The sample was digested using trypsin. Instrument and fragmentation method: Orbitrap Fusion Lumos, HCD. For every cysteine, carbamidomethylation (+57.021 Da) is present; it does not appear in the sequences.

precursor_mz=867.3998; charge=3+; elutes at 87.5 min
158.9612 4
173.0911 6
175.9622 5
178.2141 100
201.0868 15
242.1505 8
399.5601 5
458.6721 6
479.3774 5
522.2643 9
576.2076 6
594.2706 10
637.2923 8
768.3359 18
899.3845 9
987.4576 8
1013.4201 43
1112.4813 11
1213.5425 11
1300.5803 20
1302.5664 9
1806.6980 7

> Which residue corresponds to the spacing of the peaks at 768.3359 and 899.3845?
The peaks are 131.0486 apart, matching methionine (M) with residue mass 131.0405.

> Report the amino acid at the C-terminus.
R = arginine.

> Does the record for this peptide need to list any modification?
Yes, record a diglycine remnant of ubiquitin on K7.

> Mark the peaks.
522.2643 = y4, 637.2923 = y5, 768.3359 = y6, 899.3845 = y7, 1013.4201 = y8, 1112.4813 = y9, 1213.5425 = y10, 1300.5803 = y11, 201.0868 = b2, 594.2706 = b9(2+), 173.0911 = a2, 242.1505 = IQ internal

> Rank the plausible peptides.
AEIQDMK(+114.04)QELSTVNMMDEFAR - 0.99

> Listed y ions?
y4, y5, y6, y7, y8, y9, y10 and y11.

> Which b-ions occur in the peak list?
b2 and b9.

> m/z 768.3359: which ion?
At m/z 768.3359: y6, corresponding to the last 6 residues (MDEFAR), charge 1+.

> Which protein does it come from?
Guided entry of tail-anchored proteins factor 1 (GET1, O00258), residues 51 to 71.